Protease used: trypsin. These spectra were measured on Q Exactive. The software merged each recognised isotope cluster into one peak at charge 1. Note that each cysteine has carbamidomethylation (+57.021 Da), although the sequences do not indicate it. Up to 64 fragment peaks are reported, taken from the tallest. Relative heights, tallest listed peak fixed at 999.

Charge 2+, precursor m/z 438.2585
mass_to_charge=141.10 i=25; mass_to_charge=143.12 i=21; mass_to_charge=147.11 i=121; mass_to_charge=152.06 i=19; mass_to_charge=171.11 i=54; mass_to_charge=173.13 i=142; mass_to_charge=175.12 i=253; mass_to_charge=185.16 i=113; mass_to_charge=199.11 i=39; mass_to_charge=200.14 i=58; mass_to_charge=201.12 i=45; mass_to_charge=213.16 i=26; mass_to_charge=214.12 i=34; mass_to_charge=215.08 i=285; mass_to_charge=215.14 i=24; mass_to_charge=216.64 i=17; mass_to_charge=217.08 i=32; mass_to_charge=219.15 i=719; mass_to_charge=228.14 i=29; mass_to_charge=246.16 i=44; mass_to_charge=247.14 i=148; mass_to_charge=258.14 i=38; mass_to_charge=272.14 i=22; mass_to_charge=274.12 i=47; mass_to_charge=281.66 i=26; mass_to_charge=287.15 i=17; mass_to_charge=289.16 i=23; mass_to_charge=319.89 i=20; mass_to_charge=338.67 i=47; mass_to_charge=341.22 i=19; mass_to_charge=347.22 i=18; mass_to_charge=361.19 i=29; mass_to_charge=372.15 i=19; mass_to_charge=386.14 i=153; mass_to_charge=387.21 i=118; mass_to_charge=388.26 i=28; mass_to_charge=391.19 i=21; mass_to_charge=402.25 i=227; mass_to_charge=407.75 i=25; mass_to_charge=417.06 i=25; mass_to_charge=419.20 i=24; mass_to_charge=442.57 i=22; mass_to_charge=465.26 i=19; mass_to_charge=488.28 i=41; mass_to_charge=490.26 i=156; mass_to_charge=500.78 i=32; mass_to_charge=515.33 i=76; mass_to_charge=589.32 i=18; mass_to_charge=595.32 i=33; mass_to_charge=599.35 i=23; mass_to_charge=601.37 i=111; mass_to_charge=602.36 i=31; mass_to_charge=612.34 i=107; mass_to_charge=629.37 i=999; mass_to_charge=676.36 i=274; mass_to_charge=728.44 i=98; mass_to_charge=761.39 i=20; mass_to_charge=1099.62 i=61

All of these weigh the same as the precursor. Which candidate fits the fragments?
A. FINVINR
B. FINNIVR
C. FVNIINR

Candidate C: FVNIINR. Matched b and y ions by option: 4 for A, 2 for B and 8 for C.

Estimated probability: 99%
Explained peaks:
- 175.12: y1 +R
- 289.16: y2 +N
- 402.25: y3 +I
- 515.33: y4 +I
- 629.37: y5 +N
- 728.44: y6 +V
- 247.14: b2 +FV
- 361.19: b3 +N
- 272.14: y2-NH3
- 612.34: y5-NH3
- 219.15: a2
- 200.14: int(NI-CO)
- 214.12: int(VN)
- 228.14: int(NI)
- 341.22: int(NII)